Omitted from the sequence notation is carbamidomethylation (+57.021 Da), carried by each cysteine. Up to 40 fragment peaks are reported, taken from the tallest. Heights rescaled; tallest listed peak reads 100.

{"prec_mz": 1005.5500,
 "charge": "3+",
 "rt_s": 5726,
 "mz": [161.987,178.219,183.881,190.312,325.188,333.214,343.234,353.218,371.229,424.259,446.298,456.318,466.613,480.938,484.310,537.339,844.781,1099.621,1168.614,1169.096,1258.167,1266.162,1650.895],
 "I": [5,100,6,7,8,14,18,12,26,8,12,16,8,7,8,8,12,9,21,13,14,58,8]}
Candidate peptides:
  ISLGLPVGAVINCADNTGAK[+114.0429]NLYIISVK, toss-up
Ions assigned:
m/z 1266.162: y23++
m/z 371.229: b4
m/z 343.234: a4
m/z 456.318: a5
m/z 333.214: y3
m/z 446.298: y4
m/z 353.218: b4-H2O
m/z 484.310: b5
m/z 325.188: internal PVGA
m/z 537.339: internal PVGAVI
m/z 424.259: internal PVGAV

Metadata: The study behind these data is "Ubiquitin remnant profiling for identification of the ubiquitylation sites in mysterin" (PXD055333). Taxonomy: Homo sapiens. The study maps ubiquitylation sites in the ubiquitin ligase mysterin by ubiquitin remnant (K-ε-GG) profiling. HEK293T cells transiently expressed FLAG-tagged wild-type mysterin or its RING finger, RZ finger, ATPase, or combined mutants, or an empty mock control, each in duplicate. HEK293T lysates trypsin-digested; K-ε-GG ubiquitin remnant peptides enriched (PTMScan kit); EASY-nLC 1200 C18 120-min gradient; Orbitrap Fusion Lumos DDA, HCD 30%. Conditions of this sample: strain: HEK293T; material: cells; genotype: mysterin RING finger and RZ finger mutant (H4014N/H4509A) overexpression; extract: K-ε-GG ubiquitin remnant peptide enrichment. The proteins had been digested by trypsin. Mass spectrometer Orbitrap Fusion Lumos, fragmentation HCD.